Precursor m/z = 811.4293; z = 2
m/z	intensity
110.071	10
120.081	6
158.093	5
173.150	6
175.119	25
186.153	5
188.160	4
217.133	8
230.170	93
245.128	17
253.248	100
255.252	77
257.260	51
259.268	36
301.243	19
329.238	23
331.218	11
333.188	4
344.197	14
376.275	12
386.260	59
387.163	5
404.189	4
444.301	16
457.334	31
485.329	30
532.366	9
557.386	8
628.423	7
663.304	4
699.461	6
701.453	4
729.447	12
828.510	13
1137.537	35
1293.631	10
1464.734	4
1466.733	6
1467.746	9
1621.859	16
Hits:
1. (+229.16)-VGVPFVMGTTGGDR [firm, 99%]
Molecular formula: C68[13C]4H117N18[15N]O21S; Calculated monoisotopic mass: 1620.8497 Da; Matched intensity: 50%; Bond coverage: 8 of 13; Observed mass: 1620.844 Da
Peak identities:
120.08	imm F
158.09	y1-NH3
175.12	y1
230.17	cleaved tag
301.24	a1
329.24	b1
344.20	int. VPF
386.26	b2
387.16	y4-NH3
404.19	y4
457.33	a3
485.33	b3
663.30	y7
701.45	a5
729.45	b5
828.51	b6
1137.54	y11
1293.63	y13
1621.86	precursor

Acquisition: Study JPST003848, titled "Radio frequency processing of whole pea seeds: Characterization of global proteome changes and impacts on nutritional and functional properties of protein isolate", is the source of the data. The sample was obtained from Lathyrus oleraceus subsp. oleraceus. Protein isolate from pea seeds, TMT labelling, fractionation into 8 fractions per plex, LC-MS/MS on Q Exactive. The proteins had been digested by trypsin. The instrument in this experiment was Q Exactive.